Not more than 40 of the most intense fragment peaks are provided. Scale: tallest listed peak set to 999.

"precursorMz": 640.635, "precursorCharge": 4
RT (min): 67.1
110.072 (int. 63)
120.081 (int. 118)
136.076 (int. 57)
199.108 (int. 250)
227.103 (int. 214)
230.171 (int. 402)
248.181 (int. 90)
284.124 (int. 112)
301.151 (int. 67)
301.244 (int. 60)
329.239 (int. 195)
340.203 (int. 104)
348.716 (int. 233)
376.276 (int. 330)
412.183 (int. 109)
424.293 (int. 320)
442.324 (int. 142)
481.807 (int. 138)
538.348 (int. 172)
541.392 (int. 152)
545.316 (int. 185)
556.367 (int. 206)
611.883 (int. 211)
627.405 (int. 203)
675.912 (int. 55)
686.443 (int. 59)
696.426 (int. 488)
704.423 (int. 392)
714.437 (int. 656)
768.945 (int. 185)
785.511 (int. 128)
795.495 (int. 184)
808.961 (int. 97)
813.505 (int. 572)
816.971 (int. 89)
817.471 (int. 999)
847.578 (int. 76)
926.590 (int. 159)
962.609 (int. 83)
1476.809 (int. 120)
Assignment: (tmt)-VLNASVIPEGQFIDNK(tmt)K(tmt) - 99%
Elemental formula: C108[13C]12H198N25[15N]3O32 | Theoretical neutral mass: 2558.5041 Da | Explained intensity: 88% | Residues whose order the peaks leave open: N15-K16
Fragment ions:
110.072 (int. 63) = ?
120.081 (int. 118) = immonium F
136.076 (int. 57) = ?
199.108 (int. 250) = internal PE-CO
227.103 (int. 214) = internal PE
230.171 (int. 402) = cleaved tag
248.181 (int. 90) = ?
284.124 (int. 112) = internal PEG
301.151 (int. 67) = ?
301.244 (int. 60) = a1+
329.239 (int. 195) = b1+
340.203 (int. 104) = ?
348.716 (int. 233) = ?
376.276 (int. 330) = y1+
412.183 (int. 109) = internal PEGQ
424.293 (int. 320) = y3++
442.324 (int. 142) = b2+
481.807 (int. 138) = y4++
538.348 (int. 172) = y5++
541.392 (int. 152) = ?
545.316 (int. 185) = y10+++
556.367 (int. 206) = b3+
611.883 (int. 211) = y6++
627.405 (int. 203) = b4+
675.912 (int. 55) = y7++
686.443 (int. 59) = a5+
696.426 (int. 488) = b5-H2O+
704.423 (int. 392) = y8++
714.437 (int. 656) = b5+
768.945 (int. 185) = y9++
785.511 (int. 128) = a6+
795.495 (int. 184) = b6-H2O+
808.961 (int. 97) = y10-NH3++
813.505 (int. 572) = b6+
816.971 (int. 89) = ?
817.471 (int. 999) = y10++
847.578 (int. 76) = y3+
926.590 (int. 159) = b7+
962.609 (int. 83) = y4+
1476.809 (int. 120) = ?

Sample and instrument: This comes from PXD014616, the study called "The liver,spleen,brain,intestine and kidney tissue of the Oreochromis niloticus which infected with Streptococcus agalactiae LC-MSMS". Sample organism: Oreochromis niloticus niloticus. Peptides were produced with trypsin as the protease. Instrument = Q Exactive; fragmentation = HCD.